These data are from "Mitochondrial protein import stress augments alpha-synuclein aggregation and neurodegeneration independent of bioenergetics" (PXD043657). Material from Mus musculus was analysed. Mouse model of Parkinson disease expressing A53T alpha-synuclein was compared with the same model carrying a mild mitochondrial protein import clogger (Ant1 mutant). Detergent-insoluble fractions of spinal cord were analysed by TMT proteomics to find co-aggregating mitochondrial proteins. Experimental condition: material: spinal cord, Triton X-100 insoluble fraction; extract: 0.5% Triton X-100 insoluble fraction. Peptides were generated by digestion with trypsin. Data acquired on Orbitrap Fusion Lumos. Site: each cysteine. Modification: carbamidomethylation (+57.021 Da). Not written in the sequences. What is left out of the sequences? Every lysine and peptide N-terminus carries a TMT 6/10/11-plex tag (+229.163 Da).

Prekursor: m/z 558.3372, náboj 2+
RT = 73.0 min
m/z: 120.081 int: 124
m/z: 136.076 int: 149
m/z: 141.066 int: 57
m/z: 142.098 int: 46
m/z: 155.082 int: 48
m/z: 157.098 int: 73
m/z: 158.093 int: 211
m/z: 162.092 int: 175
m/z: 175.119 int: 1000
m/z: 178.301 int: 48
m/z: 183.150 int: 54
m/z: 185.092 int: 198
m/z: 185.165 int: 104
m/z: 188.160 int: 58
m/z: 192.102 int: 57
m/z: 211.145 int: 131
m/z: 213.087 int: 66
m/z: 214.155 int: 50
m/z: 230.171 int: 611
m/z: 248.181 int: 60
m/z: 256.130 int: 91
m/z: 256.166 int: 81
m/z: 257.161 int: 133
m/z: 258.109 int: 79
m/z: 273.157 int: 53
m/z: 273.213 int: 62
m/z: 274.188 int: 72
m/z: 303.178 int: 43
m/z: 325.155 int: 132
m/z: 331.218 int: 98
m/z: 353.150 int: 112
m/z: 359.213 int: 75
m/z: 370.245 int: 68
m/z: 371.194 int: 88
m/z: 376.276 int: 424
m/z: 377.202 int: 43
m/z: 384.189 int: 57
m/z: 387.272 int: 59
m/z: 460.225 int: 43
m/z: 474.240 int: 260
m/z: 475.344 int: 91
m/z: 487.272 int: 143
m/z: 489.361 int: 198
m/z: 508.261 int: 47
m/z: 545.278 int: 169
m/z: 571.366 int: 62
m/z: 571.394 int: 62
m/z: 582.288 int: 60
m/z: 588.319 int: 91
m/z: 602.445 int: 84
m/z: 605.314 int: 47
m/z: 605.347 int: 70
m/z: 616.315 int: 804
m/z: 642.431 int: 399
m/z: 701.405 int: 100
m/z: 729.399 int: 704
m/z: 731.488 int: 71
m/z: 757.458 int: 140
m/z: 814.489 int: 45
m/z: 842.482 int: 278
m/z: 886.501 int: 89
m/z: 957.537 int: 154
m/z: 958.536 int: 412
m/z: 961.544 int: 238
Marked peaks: y1-NH3 (158.093); y1 (175.119); tag ion (230.171); int AAI (256.166); y2-NH3 (257.161); int DAA (258.109); y2 (274.188); a1 (331.218); b1 (359.213); y3-NH3 (370.245); int DAAI (371.194); y3 (387.272); b2 (474.240); b3 (545.278); y5 (571.394); a4 (588.319); b4 (616.315); y6 (642.431); a5 (701.405); b5 (729.399); y7 (757.458); a6 (814.489); b6 (842.482)
Putative peptide: EDAAILVR
Certainty: secure, 99%
Not ruled out: none
Explained intensity: 57%
Backbone bonds with an ion: 7 of 7
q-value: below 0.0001
Source protein: Jouberin (Ahi1, Q8K3E5)
Residues: 581-588
Observed mass: 1114.660 Da
Residues the ladder does not order: none